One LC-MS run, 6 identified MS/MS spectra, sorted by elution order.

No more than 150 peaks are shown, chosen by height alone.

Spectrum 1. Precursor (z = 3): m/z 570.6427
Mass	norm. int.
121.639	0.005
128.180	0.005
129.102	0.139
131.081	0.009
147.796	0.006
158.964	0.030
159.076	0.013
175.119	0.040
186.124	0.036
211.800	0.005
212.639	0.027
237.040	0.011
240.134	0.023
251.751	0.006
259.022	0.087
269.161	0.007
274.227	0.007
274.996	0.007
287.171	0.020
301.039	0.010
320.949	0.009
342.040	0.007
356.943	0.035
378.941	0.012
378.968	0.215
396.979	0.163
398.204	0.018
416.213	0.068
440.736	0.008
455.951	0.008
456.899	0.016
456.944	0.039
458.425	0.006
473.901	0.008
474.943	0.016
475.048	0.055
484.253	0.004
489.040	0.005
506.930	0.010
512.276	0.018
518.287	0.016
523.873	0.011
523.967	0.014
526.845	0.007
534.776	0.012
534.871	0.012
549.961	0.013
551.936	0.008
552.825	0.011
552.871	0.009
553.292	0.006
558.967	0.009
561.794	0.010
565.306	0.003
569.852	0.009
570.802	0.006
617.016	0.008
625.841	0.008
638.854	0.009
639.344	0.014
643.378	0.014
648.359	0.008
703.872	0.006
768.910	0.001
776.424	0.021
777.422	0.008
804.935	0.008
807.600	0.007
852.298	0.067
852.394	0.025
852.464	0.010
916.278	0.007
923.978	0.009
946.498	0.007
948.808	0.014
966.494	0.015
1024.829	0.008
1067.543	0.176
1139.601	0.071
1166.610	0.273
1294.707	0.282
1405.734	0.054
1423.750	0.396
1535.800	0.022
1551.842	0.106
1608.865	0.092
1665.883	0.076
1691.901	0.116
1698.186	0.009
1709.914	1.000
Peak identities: 175.119 y1 +R; 966.494 y9; 1067.543 y10 +T; 1166.610 y11 +V; 1294.707 y12 +K; 1423.750 y13 +E; 1551.842 y14 +K; 776.424 y14++; 1608.865 y15 +G; 804.935 y15++; 159.076 b2 +TG; 287.171 b3 +K; 416.213 b4 +E; 643.378 b6 +KV; 1535.800 b15; 638.854 y12-H2O++; 639.344 y12-NH3++; 1405.734 y13-H2O; 269.161 b3-H2O; 398.204 b4-H2O; 131.081 a2; 1709.914 precursor; 186.124 int. GK
Peptide call: TGKEKVTSGSTTTTRR
How sure: firm, 99%
Elemental formula: C68H124N24O27 | Theoretical neutral mass: 1708.9068 Da | Explained intensity: 62% | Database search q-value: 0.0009 | From protein: Fibrinogen alpha chain (FGA, P02671) | Measured neutral mass: 1708.906 Da

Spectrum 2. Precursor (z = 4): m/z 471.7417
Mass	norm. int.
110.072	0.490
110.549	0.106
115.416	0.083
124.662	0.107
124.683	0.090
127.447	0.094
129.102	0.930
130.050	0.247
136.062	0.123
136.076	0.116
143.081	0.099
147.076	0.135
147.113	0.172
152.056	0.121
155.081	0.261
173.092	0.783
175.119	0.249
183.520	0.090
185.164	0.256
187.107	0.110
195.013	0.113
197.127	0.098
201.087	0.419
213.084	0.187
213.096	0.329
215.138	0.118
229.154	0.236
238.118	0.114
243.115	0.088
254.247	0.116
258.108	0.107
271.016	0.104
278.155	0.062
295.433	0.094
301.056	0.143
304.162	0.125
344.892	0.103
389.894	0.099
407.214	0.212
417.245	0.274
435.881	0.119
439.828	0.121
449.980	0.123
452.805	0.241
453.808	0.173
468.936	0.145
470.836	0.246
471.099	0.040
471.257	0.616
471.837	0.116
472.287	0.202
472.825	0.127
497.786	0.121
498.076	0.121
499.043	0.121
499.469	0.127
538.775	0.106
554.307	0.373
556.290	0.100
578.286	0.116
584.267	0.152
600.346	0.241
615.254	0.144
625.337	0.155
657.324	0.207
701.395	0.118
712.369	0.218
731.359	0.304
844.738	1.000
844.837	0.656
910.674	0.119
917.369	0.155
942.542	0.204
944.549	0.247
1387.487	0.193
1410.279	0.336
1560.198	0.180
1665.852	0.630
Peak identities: 175.119 y1 +R; 304.162 y2 +E; 417.245 y3 +L; 554.307 y4 +H; 625.337 y5 +A; 712.369 y6 +S; 407.214 y7++ +T; 657.324 y11++; 201.087 b2 +AE; 584.267 y10-H2O++; 1665.852 y14-H2O; 578.286 b10-NH3++; 173.092 a2; 110.072 immonium H
Peptide call: AEELKKEQDTSAHLER
How sure: firm, 99%
Elemental formula: C78H130N24O30 | Theoretical neutral mass: 1882.9385 Da | Explained intensity: 27% | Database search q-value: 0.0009 | Measured neutral mass: 1882.938 Da

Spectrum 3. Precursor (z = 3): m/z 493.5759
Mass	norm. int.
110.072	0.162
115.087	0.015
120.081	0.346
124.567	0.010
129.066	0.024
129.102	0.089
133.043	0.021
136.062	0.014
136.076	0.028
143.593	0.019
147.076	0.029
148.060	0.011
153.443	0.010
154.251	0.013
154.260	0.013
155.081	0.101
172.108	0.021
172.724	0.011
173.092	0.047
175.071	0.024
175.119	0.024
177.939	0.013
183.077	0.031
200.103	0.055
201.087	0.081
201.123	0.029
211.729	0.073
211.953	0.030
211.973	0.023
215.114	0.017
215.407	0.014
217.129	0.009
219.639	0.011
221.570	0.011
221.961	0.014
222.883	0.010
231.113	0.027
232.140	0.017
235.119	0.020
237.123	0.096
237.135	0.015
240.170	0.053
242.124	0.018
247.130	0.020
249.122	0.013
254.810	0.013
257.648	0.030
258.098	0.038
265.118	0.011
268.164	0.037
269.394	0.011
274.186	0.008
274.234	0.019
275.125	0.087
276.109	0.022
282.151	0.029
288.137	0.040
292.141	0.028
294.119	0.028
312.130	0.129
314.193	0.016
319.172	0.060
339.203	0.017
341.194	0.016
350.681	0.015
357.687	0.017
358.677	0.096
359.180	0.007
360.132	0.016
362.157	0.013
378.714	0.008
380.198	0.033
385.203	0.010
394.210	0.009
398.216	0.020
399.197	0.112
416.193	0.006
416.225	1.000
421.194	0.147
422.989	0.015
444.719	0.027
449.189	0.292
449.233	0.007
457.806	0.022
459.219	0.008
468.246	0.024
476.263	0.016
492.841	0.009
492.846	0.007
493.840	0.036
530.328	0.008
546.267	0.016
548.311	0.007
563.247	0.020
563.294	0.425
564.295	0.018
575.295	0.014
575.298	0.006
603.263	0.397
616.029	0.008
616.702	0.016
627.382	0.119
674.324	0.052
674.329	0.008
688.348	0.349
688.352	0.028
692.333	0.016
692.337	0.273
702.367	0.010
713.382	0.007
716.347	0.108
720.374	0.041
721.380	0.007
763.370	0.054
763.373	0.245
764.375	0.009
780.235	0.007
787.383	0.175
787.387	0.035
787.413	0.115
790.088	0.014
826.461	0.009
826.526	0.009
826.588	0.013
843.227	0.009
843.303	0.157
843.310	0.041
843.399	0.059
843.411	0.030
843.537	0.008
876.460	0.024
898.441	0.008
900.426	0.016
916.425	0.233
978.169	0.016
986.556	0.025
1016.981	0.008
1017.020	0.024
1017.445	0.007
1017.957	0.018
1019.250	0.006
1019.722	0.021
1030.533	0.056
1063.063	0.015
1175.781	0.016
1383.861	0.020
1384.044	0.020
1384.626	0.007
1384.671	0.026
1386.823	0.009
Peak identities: 232.140 y2 +RG; 319.172 y3 +S; 416.225 y4 +P; 563.294 y5 +F; 282.151 y5++; 692.337 y6 +E; 763.373 y7 +A; 876.460 y8 +I; 1030.533 y10 +PG; 175.071 b2 +SS; 312.130 b3 +H; 449.189 b4 +H; 603.263 b6 +PG; 716.347 b7 +I; 358.677 b7++; 787.383 b8 +A; 916.425 b9 +E; 215.114 y2-NH3; 398.216 y4-H2O; 399.197 y4-NH3; 200.103 y4-NH3++; 546.267 y5-NH3; 674.324 y6-H2O; 575.295 y11-H2O++; 294.119 b3-H2O; 147.076 a2; 421.194 a4; 688.352 a7; 155.081 int. PG; 173.092 int. AE-CO; 183.077 int. AE-H2O; 201.087 int. AE; 235.119 int. HP; 247.130 int. HH-CO; 268.164 int. PGI; 275.125 int. HH; 292.141 int. HPG; 339.203 int. PGIA; 341.194 int. PSR; 362.157 int. SHH; 468.246 int. PGIAE; 110.072 immonium H; 120.081 immonium F; 359.180 b7++ M+1; 564.295 y5 M+1; 764.375 y7 M+1
Peptide call: SSHHPGIAEFPSRG
How sure: firm, 99%
Elemental formula: C64H95N21O20 | Theoretical neutral mass: 1477.7062 Da | Explained intensity: 66% | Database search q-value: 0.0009 | From protein: Fibrinogen alpha chain (FGA, P02671) | Measured neutral mass: 1477.706 Da

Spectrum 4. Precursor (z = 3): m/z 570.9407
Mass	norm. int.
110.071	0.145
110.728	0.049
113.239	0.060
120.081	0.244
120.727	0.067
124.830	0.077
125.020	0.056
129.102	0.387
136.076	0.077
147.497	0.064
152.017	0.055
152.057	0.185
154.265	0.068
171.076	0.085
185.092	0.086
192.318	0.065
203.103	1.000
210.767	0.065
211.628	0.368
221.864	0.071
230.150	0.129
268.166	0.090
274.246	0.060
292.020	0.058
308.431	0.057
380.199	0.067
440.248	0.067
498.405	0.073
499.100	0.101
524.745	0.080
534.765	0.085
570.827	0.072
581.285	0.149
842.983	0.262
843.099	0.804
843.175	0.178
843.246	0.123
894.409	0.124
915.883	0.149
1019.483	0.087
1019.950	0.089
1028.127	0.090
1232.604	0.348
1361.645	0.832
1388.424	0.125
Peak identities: 203.103 y2 +PS; 230.150 b2 +TK; 894.409 b8; 524.745 b10++ +PG; 581.285 b11++ +I; 1232.604 b12 +A; 1361.645 b13 +E; 185.092 y2-H2O; 268.166 int. PGI; 110.071 immonium H; 120.081 immonium F
Peptide call: TKESSSHHPGIAEFPS
How sure: good, 90%
Elemental formula: C74H111N21O26 | Theoretical neutral mass: 1709.8009 Da | Explained intensity: 43% | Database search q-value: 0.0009 | From protein: Fibrinogen alpha chain (FGA, P02671) | Measured neutral mass: 1709.800 Da

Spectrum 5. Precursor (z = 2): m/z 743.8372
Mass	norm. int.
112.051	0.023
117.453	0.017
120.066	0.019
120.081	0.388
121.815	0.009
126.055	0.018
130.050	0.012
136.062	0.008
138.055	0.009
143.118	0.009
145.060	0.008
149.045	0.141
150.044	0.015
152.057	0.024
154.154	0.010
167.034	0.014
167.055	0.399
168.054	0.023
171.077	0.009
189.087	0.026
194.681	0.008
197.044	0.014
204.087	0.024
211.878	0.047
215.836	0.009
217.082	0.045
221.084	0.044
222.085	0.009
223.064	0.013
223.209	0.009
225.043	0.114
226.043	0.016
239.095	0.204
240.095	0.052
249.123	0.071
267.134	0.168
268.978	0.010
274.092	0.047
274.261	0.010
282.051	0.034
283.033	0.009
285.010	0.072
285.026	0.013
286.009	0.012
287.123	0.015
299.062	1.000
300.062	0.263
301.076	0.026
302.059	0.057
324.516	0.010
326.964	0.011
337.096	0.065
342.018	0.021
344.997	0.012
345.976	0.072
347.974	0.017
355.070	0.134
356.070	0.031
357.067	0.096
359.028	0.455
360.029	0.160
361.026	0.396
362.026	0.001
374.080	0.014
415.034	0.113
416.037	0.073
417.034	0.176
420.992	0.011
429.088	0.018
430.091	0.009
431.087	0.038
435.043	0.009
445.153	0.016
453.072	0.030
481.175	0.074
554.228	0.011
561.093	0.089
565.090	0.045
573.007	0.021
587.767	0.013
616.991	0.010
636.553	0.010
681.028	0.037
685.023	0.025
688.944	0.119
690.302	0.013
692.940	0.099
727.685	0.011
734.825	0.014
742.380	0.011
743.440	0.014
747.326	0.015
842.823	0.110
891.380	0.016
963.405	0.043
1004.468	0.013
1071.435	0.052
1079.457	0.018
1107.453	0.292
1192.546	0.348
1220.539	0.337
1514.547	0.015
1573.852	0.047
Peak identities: 120.066 y1 +T; 267.134 y2 +F; 217.082 b2 +SE; 690.302 b6; 747.326 b7 +G; 963.405 b9 +SE; 1107.453 b11 +SG; 554.228 b11++; 1220.539 b12 +I; 249.123 y2-H2O; 189.087 a2; 1079.457 a11; 1192.546 a12; 734.825 precursor-H2O++; 120.081 immonium F
Peptide call: SETESRGSESGIFT
How sure: good, 95%
Next best: SETERSGSESGIFT, speculative, 5%
Two adjacent residues could be the other way round.
Elemental formula: C60H95N17O27 | Theoretical neutral mass: 1485.6583 Da | Explained intensity: 24% | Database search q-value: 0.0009 | From protein: Fibrinogen alpha chain (FGA, P02671) | Measured neutral mass: 1485.660 Da

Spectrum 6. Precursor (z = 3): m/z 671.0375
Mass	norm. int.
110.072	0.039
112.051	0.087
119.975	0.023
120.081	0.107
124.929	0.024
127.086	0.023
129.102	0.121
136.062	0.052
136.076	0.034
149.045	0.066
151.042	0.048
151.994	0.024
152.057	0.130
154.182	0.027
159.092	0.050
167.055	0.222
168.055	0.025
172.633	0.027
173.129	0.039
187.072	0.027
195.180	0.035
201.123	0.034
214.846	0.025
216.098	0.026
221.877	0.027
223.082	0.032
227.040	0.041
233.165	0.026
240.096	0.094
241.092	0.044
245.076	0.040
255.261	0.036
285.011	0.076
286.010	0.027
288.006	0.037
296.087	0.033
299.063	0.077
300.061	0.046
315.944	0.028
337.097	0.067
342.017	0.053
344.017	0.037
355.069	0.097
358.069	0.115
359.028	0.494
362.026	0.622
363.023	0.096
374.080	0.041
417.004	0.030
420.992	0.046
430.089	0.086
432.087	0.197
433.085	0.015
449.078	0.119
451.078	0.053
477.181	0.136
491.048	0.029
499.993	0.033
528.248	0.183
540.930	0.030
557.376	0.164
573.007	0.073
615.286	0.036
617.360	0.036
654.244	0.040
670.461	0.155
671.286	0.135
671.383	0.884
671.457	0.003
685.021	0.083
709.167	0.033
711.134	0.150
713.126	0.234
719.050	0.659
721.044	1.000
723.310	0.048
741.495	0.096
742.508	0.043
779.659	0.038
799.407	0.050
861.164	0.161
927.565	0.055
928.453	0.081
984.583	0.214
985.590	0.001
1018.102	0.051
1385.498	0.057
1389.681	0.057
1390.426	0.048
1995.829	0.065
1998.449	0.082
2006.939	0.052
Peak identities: 557.376 y5; 741.495 y7 +AL; 927.565 y9 +GE; 984.583 y10 +G; 799.407 b7; 928.453 b8 +E; 159.092 immonium W; 985.590 y10 M+1
Peptide call: WGKVNVDEVGGEALGRLLV
How sure: good, 90%
Elemental formula: C90H147N25O27 | Theoretical neutral mass: 2010.0898 Da | Explained intensity: 8% | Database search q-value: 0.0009 | From protein: Hemoglobin subunit beta (HBB, P68871) | Measured neutral mass: 2010.091 Da

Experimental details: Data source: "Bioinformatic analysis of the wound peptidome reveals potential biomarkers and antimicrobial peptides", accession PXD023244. Taxonomy: Homo sapiens. The study characterizes the low molecular weight peptidome of human wound fluids (sterile acute drainage fluid after mastectomy, and dressing fluid from non-infected and infected facial skin graft wounds) to find biomarkers and antimicrobial peptides. Sample conditions: material: wound fluid; method: Q Exactive HF-X, label free, data-dependent acquisition. Protease digestion: not performed.